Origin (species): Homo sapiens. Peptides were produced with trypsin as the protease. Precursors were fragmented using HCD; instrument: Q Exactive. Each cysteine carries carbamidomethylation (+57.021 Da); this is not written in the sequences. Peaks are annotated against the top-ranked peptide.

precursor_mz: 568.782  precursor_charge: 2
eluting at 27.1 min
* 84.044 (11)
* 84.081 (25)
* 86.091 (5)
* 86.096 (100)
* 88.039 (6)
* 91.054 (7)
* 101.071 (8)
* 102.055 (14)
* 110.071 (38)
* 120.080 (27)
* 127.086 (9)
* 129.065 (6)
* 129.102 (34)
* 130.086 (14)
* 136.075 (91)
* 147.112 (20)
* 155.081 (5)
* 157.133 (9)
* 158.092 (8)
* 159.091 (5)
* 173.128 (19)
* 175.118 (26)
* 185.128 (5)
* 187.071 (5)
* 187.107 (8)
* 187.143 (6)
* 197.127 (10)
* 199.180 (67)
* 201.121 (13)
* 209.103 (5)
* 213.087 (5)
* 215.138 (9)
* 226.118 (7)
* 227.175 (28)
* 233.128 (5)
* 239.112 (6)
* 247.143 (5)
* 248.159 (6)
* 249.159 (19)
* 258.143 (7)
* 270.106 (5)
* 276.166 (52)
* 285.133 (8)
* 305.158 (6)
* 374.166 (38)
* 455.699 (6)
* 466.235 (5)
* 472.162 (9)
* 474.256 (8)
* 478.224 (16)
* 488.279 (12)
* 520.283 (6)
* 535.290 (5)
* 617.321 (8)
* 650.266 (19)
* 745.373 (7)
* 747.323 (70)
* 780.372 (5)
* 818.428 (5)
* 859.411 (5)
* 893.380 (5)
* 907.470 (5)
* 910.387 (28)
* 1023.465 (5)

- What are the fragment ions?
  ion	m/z
y1 +R	175.118
y2 +T	276.166
y4 +SD	478.224
y6 +GD	650.266
y7 +P	747.323
y7++	374.166
y8 +Y	910.387
y8++	455.699
y9 +I	1023.465
b2 +II	227.175
y1-NH3	158.092
a2	199.180
internal-PG-CO	127.086
internal-PG	155.081
internal-PGD	270.106
immonium L/I	86.096
immonium D	88.039
immonium Y	136.075

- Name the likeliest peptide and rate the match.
  * IIYPGDSDTR (confidence 0.99)

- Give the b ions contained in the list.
  b2.

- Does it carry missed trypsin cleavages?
  Count: 0.

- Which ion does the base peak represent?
  It is immonium L/I at m/z 86.096: the immonium ion of leucine or isoleucine.

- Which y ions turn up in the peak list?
  y1, y2, y4, y6, y7, y8 and y9.